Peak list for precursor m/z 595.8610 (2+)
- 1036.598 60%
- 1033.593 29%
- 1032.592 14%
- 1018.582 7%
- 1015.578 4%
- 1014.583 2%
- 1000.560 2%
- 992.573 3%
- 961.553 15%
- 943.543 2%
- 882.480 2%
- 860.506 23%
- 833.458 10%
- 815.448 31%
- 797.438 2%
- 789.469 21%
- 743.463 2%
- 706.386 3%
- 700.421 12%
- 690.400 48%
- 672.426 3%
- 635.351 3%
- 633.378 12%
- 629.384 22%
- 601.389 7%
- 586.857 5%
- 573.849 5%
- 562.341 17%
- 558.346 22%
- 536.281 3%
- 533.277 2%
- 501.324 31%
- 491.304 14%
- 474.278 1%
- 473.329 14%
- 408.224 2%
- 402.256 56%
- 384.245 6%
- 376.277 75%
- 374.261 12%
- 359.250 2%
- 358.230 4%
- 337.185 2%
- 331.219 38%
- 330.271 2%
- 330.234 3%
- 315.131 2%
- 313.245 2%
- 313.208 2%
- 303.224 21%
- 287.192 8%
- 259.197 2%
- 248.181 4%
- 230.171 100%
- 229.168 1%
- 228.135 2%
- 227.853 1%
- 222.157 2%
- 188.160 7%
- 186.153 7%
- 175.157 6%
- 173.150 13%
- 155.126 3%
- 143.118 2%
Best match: (tmt)-TAVGAADK(tmt) [0.99]
PTMs: a TMT 6/10/11-plex tag on the N-terminus and a TMT 6/10/11-plex tag on K8; Molecular formula: C46[13C]8H93N11[15N]2O16; Theoretical neutral mass: 1189.7072 Da; Backbone bonds with an ion: 7 of 7
Fragment matches: y1 +K(tmt) (376.277) | y2 +D (491.304) | y3 +A (562.341) | y4 +A (633.378) | y5 +G (690.400) | y6 +V (789.469) | y7 +A (860.506) | b1 +(tmt)-T (331.219) | b2 +A (402.256) | b3 +V (501.324) | b4 +G (558.346) | b5 +A (629.384) | b6 +A (700.421) | b7 +D (815.448) | y1-NH3 (359.250) | y2-NH3 (474.278) | b2-H2O (384.245) | b7-H2O (797.438) | a1 (303.224) | a2 (374.261) | a3 (473.329) | a5 (601.389) | a6 (672.426) | prec-H2O^2 (586.857) | internal AVG (228.135) | internal GAAD (315.131) | cleaved tag (230.171)

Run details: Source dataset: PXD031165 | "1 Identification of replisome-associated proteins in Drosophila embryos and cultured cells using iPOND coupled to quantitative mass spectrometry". The material is from Drosophila melanogaster. The proteins had been digested by trypsin. The method of fragmentation was HCD.